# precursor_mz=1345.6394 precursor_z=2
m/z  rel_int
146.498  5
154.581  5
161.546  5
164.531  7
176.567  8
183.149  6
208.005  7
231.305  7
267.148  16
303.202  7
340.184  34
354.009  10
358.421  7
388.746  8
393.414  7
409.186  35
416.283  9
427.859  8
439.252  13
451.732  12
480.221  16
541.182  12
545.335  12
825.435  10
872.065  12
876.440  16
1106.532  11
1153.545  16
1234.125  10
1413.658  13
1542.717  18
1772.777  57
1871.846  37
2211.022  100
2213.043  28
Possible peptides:
1. FFNAPLEVTEENFFEICDELGVK (confidence 0.90)
Modifications: none | Formula: C124H180N26O39S | Calculated mass: 2689.2622 Da | Intensity explained: 65% | Bond coverage: 10 of 22 | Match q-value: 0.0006 | From protein: Heterogeneous nuclear ribonucleoprotein L (HNRNPL, P14866) | Precursor neutral mass: 2689.264 Da | Specificity: one end was not made by the enzyme
Peak identities:
a(2) 267.148
y(3) 303.202
internal PLE 340.184
b(3) 409.186
y(4) 416.283
internal PLEV 439.252
b(4) 480.221
y(5) 545.335
y(8) 876.440
y(12) 1413.658
y(13) 1542.717
y(15) 1772.777
y(16) 1871.846
y(19) 2211.022

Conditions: This sample is of Homo sapiens origin. Sample details: strain: HCT116; material: cells; treatment: doxorubicin and biotin; dose: doxorubicin 1 µM; biotin 50 µM; time: 24 h; medium: McCoy's 5A with dialyzed FBS; extract: streptavidin enrichment of biotinylated proteins. The peptides result from digestion with trypsin. Acquisition instrument: Q Exactive. Fragments with a clear isotope pattern were recalculated as singly charged ions.